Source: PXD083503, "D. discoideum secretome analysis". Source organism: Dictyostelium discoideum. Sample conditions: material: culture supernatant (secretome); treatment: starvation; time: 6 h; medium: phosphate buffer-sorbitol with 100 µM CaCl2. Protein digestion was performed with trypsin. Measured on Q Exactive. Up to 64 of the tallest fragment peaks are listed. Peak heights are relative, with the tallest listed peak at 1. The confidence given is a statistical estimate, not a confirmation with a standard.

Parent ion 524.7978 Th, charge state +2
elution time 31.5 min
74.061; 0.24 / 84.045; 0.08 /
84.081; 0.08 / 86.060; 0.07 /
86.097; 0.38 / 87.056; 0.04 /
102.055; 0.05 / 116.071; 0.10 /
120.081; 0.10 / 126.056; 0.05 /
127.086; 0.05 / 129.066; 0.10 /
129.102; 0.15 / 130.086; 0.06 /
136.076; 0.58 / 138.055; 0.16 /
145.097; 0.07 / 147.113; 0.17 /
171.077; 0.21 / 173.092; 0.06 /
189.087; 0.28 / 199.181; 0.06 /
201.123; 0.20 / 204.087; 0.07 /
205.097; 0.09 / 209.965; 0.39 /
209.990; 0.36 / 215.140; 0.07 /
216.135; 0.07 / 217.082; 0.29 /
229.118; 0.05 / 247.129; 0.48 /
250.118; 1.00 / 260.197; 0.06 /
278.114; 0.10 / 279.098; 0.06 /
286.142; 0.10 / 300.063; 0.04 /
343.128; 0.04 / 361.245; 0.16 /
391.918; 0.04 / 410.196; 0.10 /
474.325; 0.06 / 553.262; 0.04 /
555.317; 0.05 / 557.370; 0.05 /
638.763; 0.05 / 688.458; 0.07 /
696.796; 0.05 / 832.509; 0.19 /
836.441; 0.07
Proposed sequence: TDGSTIITIK
Assignment confidence: 99%
PTMs: none
Monoisotopic mass: 1047.5812 Da
Precursor mass error: -0.1 ppm
Explained intensity: 30%
Protein: Glycoprotein 130 (gp130, Q95US4)
Protein's organism: Dictyostelium discoideum
Stretches of unproven order: T1-D2, G3-S4, T5-I6
Peak labels: 86.097 is immonium L/I, 217.082 is b2, 189.087 is a2, 74.061 is a1, 832.509 is y8, 147.113 is y1, 361.245 is y3, 129.102 is y1-H2O, 84.081 is immonium K-NH3, 688.458 is y6, 260.197 is y2, 474.325 is y4, 130.086 is y1-NH3, 343.128 is b4-H2O